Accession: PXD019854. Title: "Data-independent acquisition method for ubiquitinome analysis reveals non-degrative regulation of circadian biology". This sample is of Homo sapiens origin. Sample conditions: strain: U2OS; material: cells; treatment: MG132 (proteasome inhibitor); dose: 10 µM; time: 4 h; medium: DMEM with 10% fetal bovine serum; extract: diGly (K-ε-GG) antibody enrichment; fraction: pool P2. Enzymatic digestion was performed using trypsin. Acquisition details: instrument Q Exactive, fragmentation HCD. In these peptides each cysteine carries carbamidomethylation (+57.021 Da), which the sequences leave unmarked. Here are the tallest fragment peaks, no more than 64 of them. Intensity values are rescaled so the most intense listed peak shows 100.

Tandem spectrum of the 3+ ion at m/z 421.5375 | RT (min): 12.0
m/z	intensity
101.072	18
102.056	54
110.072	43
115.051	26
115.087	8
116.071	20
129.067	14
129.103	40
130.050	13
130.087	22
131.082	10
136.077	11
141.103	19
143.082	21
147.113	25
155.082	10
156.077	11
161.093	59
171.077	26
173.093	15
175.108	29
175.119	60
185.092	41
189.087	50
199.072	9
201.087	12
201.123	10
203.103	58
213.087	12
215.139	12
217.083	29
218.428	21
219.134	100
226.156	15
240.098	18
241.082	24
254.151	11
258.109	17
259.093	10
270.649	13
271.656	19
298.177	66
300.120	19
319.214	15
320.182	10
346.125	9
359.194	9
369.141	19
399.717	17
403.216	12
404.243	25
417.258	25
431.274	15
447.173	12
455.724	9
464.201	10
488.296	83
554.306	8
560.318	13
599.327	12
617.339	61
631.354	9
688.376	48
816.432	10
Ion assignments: 175.119 (y1); 417.258 (y2); 488.296 (y3); 617.339 (y4); 688.376 (y5); 816.432 (y6); 189.087 (b2); 447.173 (b4); 599.327 (y4-H2O); 399.717 (y6-H2O^2); 171.077 (b2-H2O); 300.120 (b3-H2O); 161.093 (a2); 346.125 (int(SEE)); 101.072 (immonium Q); 102.056 (immonium E)
Leading candidate: TSEEQAEAK[GG]R, 0.99
Modified residues: a diglycine remnant of ubiquitin on K9; Matched intensity: 36%; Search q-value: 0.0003; Protein's organism: Homo sapiens; Neutral mass: 1261.591 Da